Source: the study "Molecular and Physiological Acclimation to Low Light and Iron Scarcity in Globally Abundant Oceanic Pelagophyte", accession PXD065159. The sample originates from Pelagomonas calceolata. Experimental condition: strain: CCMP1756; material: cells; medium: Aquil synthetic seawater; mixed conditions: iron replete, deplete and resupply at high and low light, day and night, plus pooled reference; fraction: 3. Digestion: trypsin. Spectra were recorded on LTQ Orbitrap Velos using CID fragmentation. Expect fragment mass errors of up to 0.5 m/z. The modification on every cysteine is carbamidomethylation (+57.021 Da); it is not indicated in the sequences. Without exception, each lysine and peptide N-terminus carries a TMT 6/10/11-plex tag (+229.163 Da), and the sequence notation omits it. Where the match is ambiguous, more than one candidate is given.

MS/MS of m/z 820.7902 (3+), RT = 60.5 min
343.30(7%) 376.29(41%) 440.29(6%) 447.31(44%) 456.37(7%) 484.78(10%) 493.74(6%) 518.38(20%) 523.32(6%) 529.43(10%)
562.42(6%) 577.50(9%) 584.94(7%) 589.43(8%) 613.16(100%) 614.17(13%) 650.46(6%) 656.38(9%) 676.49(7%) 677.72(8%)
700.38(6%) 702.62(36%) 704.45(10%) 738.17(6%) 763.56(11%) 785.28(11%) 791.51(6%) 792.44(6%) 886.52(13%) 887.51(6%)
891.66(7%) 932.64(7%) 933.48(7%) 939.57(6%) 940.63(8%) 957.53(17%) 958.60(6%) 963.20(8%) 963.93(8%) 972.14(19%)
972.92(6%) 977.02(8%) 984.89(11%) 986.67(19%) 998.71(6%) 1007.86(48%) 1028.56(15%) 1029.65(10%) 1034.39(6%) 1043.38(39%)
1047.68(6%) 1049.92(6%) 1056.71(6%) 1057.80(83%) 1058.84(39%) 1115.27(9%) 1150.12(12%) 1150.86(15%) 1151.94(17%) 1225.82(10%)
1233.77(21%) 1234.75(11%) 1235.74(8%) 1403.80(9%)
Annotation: 376.29: y1, 447.31: y2, 518.38: y3, 589.43: y4, 704.45: y5, 932.64: y7, 1047.68: y8, 1403.80: y12, 702.62: y12^2, 738.17: y13^2, 343.30: b1, 456.37: b2, 986.67: b8, 1057.80: b9, 529.43: b9^2, 1225.82: b11, 613.16: b11^2, 972.14: b18^2, 1007.86: b19^2, 1043.38: b20^2, 963.20: b18-H2O^2, 998.71: b19-H2O^2, 1058.84: b9 iso1
Best hit: LISLGTTAAPASTDLDDAAAK - 0.99
Chemical formula: C101[13C]8H184N24[15N]2O37
Error: -1.5 ppm
Backbone bonds with an ion: 12 of 20
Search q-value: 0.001
Precursor neutral mass: 2459.349 Da
Order not shown by the fragments: S3-A8, P10-A11, S12-T13, L15-D16